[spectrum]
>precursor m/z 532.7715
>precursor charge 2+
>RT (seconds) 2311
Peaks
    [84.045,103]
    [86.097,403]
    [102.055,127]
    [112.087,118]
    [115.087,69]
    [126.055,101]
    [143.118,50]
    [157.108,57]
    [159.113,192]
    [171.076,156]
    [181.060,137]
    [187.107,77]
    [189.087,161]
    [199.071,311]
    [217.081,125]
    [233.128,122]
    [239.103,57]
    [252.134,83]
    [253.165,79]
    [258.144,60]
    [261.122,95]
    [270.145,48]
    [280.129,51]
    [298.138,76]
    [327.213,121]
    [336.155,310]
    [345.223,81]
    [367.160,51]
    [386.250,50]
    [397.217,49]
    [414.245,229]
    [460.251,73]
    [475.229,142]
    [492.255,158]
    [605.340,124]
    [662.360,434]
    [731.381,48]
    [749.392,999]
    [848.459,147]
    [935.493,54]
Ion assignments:
84.045,imm(E-18)
86.097,imm(L/I)
102.055,a1
112.087,imm(R-17)
159.113,internal-SV-28
187.107,internal-SV
189.087,a2
199.071,b2-18
217.081,b2
233.128,internal-PY-28
239.103,y2
258.144,internal-SGI
261.122,internal-PY
298.138,b3-18
327.213,internal-GIR
336.155,y3
414.245,internal-SGIR
475.229,y4-17
492.255,y4
605.340,y5
662.360,y6
731.381,y7-18
749.392,y7
848.459,y8
935.493,y9
Best hit: ESVSGIRPYG
Conf.: very strong
Chemical formula: C46H73N13O16
Calculated monoisotopic mass: 1063.5298 Da
Backbone bonds with an ion: 8 of 9
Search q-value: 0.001
Precursor neutral mass: 1063.528 Da
Peptide ends: one end was not made by the enzyme
Order not fixed by the main ion series: Y9-G10

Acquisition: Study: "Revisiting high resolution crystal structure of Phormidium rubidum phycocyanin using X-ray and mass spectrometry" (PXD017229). The origin of the sample is Phormidium rubidum A09DM. Purified phycocyanin from the cyanobacterium Phormidium rubidum was analysed by bottom-up proteomics to determine its protein sequence and support a high-resolution X-ray crystal structure. A single run of the digested purified protein is deposited. Sample details: strain: A09DM; material: purified phycocyanin; extract: Trypsin/Lys-C digest. Proteolysis was carried out with trypsin. The data come from Q Exactive.